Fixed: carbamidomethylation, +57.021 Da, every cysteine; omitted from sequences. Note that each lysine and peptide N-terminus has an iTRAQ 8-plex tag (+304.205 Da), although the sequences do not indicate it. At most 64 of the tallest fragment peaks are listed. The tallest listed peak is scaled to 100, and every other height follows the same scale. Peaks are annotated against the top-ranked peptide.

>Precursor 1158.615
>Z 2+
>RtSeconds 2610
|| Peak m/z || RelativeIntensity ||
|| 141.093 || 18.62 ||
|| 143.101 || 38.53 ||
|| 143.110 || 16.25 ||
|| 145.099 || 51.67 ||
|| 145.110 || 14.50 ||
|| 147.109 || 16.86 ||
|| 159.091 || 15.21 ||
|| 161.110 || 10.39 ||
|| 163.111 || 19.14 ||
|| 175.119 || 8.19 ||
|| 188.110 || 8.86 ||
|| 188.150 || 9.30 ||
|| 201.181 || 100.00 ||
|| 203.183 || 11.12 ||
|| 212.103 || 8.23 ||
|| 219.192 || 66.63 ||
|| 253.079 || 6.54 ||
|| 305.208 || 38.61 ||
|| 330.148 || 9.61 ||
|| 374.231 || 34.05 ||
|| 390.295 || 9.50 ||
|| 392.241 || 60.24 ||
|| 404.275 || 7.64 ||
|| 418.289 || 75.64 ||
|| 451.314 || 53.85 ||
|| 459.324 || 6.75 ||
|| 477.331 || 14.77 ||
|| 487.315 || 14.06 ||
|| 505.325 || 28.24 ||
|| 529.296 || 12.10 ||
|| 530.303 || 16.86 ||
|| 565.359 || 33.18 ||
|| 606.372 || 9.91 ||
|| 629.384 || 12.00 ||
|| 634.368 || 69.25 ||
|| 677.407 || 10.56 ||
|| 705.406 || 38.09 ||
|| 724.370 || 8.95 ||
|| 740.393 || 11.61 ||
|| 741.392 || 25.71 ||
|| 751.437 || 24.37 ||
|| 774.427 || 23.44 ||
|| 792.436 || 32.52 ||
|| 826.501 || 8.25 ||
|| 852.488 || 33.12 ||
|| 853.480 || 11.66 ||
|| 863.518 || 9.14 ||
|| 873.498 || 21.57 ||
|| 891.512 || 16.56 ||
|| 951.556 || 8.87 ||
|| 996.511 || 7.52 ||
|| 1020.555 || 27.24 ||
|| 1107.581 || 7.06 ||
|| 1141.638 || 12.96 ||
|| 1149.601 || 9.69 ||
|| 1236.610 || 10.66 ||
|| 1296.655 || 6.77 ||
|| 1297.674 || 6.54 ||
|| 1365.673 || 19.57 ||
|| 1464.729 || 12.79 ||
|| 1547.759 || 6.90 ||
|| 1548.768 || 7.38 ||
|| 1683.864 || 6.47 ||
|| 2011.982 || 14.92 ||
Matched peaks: 451.314 is y1 +K; 565.359 is y2 +N; 751.437 is y3 +W; 852.488 is y4 +T; 951.556 is y5 +V; 1296.655 is y8 +SEE; 392.241 is b1 +S; 505.325 is b2 +L; 634.368 is b3 +E; 705.406 is b4 +A; 792.436 is b5 +S; 891.512 is b6 +V; 1020.555 is b7 +E; 1107.581 is b8 +S; 1236.610 is b9 +E; 1365.673 is b10 +E; 1464.729 is b11 +V; 487.315 is b2-H2O; 774.427 is b5-H2O; 873.498 is b6-H2O; 1547.759 is b12-H2O; 477.331 is a2; 606.372 is a3; 677.407 is a4; 1149.601 is p-H2O++; 159.091 is imm. W; 1548.768 is b12-H2O isotope
Likeliest peptide: SLEASVESEEVTWNK [very high, 99%]
Theoretical neutral mass: 2315.2106 Da
From protein: Putative ribosome-binding protein 1 isoform X4 (C7M84_002150, A0A3R7N799)
Residues: 119-133
Measured neutral mass: 2315.215 Da

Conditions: Derived from Penaeus vannamei. The sample: material: hepatopancreas; treatment: white spot syndrome virus infection; time: 12 h post infection. Protease used: trypsin. Measured on Q Exactive HF.